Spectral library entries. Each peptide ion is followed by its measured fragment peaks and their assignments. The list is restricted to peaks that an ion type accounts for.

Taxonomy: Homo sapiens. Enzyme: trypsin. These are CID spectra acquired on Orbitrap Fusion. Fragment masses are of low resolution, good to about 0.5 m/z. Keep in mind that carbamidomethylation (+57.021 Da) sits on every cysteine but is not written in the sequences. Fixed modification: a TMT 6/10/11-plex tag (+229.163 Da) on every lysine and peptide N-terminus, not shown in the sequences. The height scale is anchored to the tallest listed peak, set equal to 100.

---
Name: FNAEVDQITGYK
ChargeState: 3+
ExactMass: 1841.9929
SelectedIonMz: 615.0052
mass: [376.31, 453.32, 473.33, 491.34, 517.36, 539.37, 540.49, 562.29, 573.96, 579.31, 596.33, 597.49, 624.25, 643.97, 652.98, 691.40, 697.31, 698.38, 790.33, 905.23, 1033.25]
RelativeIntensity: [54, 7, 15, 7, 24, 34, 7, 6, 100, 6, 47, 22, 17, 74, 15, 14, 50, 12, 15, 6, 13]
label: ["y1", "b6^2+", "b2-18", "b2", "b7^2+", "y2", "y2 isotope", "b3", "b8^2+", "y3-17", "y3", "y3 isotope", "b9^2+", "b10-18^2+", "b10^2+", "b4", "y4", "y4 isotope", "b5", "b6", "b7"]
Certainty: 99%

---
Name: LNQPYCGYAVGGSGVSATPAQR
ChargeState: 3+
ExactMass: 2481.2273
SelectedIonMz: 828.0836
mass: [471.30, 472.30, 572.32, 573.35, 625.35, 643.33, 644.46, 727.25, 755.57, 790.05, 799.04, 810.38, 819.50, 845.32, 868.14, 877.21, 886.23, 887.25, 920.76, 946.96, 956.40, 1006.49, 1296.45, 1297.39, 1395.62, 1396.59, 1452.65]
RelativeIntensity: [82, 24, 50, 15, 7, 29, 13, 19, 37, 7, 20, 20, 10, 10, 13, 100, 11, 7, 30, 36, 10, 84, 14, 11, 24, 24, 5]
label: ["y4", "y4 isotope", "y5", "y5 isotope", "y6-18", "y6", "y6 isotope", "b11^2+", "b12^2+", "b13-18^2+", "b13^2+", "y17-18^2+", "y17^2+", "b5", "b15-18^2+", "b15^2+", "y9", "y9 isotope", "b16^2+", "b17-18^2+", "y10-17 or b17^2+", "b18^2+", "b9", "b9 isotope", "b10", "b10 isotope", "b11"]
Certainty: 99%

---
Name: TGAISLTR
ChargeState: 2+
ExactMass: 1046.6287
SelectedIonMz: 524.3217
mass: [175.10, 331.31, 459.31, 476.30, 515.52, 572.33, 589.41, 631.33, 659.42, 700.35, 717.35, 772.35, 873.50]
RelativeIntensity: [14, 8, 18, 8, 100, 18, 7, 7, 21, 6, 19, 20, 29]
label: ["y1", "b1", "b3", "y4", "parent-18^2+", "b4", "y5", "a5", "b5", "y7-17", "y7", "b6", "b7"]
Certainty: 99%

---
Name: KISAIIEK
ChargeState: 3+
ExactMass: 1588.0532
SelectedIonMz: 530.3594
mass: [294.39, 350.73, 376.33, 394.46, 429.90, 486.58, 502.21, 505.41, 524.57, 542.83, 598.66, 607.53, 618.26, 619.39, 731.48, 802.42]
RelativeIntensity: [12, 10, 100, 27, 71, 88, 7, 39, 25, 28, 86, 75, 37, 9, 18, 9]
label: ["b1^2+", "b2^2+", "y1", "b3^2+", "b4^2+", "b5^2+", "y7^2+", "y2", "parent-18^3+", "b6^2+", "b7-18^2+", "b7^2+", "y3", "y3 isotope", "y4", "y5"]
Certainty: 99%

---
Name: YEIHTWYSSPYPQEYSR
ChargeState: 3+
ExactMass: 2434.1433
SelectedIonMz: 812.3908
mass: [437.28, 520.47, 522.15, 530.35, 611.71, 635.33, 655.67, 772.33, 773.51, 779.29, 957.70, 1039.20, 1126.17, 1127.20, 1213.25, 1214.31, 1376.57, 1377.56]
RelativeIntensity: [22, 16, 45, 27, 38, 19, 32, 36, 17, 55, 22, 100, 31, 22, 44, 34, 22, 20]
label: ["b5^2+", "y8^2+", "b2", "b6^2+", "b7^2+", "b3", "b8^2+", "b4", "b4 isotope", "y6", "y15^2+", "y8", "y9", "y9 isotope", "y10", "y10 isotope", "y11", "y11 isotope"]
Certainty: 99%